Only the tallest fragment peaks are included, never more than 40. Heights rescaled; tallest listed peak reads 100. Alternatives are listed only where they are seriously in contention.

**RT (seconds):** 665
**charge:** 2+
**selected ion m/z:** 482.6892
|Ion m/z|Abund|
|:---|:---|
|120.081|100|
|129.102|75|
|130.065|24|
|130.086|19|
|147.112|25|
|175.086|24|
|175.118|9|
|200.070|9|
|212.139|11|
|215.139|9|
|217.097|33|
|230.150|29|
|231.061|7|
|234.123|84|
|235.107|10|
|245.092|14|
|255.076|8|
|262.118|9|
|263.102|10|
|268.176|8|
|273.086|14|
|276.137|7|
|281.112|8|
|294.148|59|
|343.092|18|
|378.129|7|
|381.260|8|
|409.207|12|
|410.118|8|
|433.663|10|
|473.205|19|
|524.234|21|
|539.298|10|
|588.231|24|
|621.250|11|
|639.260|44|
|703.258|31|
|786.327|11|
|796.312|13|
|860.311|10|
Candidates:
- NFDDYM[Dioxidation]K [90%]
Modified residues: dioxidation on M6; Error: -0.6 ppm; Intensity explained: 47%; Bond coverage: 4 of 6; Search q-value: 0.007; Precursor neutral mass: 963.364 Da; Order not shown by the fragments: N1-F2, Y5-M6
Identified fragments:
| m/z | ion |
|---|---|
| 120.08 | immonium F |
| 129.10 | y1-H2O |
| 130.09 | y1-NH3 |
| 147.11 | y1 |
| 234.12 | a2 |
| 245.09 | b2-NH3 |
| 262.12 | b2 |
| 378.13 | int. FDD |
| 473.21 | y3 |
| 588.23 | y4 |
| 703.26 | y5 |

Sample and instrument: Taxon: Homo sapiens. Sample details: material: right atrium biopsy; clinical group: mitral valve regurgitation; fraction: 11. The digest was prepared with trypsin. Acquired on Q Exactive with HCD.